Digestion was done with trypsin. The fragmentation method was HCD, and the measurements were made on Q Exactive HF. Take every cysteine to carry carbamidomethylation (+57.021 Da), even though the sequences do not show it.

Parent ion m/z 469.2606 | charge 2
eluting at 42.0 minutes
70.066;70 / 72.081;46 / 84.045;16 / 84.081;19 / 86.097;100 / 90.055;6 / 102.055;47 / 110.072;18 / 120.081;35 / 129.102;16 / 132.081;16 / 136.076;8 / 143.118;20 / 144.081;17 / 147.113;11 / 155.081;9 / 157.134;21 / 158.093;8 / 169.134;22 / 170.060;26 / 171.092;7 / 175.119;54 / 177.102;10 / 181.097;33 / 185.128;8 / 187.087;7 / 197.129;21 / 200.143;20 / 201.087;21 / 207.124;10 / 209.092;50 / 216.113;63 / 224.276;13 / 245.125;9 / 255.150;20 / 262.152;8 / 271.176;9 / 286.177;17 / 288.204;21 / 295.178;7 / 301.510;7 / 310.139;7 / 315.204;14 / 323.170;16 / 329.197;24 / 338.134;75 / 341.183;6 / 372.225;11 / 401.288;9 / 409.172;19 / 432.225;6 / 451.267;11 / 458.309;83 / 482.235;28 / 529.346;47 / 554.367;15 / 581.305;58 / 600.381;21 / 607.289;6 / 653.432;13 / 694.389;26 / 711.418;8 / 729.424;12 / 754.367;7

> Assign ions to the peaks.
70.066 = imm(P) | 84.045 = a1 | 86.097 = imm(L/I) | 102.055 = imm(E) | 158.093 = y1-NH3 | 175.119 = y1 | 181.097 = a2 | 201.087 = internal EA | 209.092 = b2 | 271.176 = y2-NH3 | 288.204 = y2 | 310.139 = a3 | 338.134 = b3 | 401.288 = y3 | 409.172 = b4 | 458.309 = y4 | 529.346 = y5 | 600.381 = y6 | 711.418 = y7-H2O | 729.424 = y7

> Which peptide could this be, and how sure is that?
(pyro)-QPEAAGLIR
Assignment confidence: high
Not ruled out: none

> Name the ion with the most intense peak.
What appears at m/z 86.097 is imm(L/I), namely the immonium ion of leucine or isoleucine.